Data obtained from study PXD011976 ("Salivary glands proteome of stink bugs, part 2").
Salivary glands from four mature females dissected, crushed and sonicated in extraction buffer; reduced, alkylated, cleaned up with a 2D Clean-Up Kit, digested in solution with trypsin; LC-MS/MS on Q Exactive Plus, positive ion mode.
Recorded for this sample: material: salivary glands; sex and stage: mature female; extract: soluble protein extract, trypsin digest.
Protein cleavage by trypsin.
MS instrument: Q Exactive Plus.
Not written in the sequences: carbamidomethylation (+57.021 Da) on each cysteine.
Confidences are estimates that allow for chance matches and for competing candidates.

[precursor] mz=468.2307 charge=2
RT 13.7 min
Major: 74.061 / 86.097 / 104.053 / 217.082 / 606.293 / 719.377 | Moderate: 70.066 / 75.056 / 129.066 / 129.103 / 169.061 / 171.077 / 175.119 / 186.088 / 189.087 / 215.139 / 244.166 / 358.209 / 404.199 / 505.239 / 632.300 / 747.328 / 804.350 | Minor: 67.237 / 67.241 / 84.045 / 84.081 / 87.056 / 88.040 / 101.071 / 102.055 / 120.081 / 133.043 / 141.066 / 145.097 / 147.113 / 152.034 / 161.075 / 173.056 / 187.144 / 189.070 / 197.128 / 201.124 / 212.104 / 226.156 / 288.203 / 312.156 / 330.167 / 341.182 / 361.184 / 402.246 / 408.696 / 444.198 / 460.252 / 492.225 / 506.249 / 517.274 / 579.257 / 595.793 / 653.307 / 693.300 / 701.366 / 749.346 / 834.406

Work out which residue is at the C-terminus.
K (lysine).

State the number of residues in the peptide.
The peptide has 8 residues.

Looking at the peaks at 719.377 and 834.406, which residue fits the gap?
Spacing 115.029 -> aspartate (D), residue mass 115.027.

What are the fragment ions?
86.097 is immonium L/I; 217.082 is b2; 606.293 is y5; 719.377 is y6; 74.061 is a1; 244.166 is y2; 189.087 is a2; 70.066 is immonium P; 129.103 is y1-H2O; 215.139 is int(LT); 404.199 is y3; 834.406 is y7; 147.113 is y1; 197.128 is int(LT-H2O); 84.081 is immonium K-NH3; 88.040 is immonium D; 133.043 is immonium C(cam); 226.156 is y2-H2O; 330.167 is b3; 187.144 is int(LT-CO); 312.156 is b3-H2O; 701.366 is y6-H2O; 408.696 is y7-H2O++

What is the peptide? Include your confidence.
TDLTTCPK
How sure: firm, 99%

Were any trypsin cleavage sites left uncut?
No.

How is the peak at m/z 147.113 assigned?
The ion at m/z 147.113 is y1, corresponding to the last residue (K), charge 1+.

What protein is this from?
SUEL-type lectin domain-containing protein (NEZAVI_LOCUS14678, A0A9P0HR81), residues 229 to 236; it is shared, with other genes numbering 1.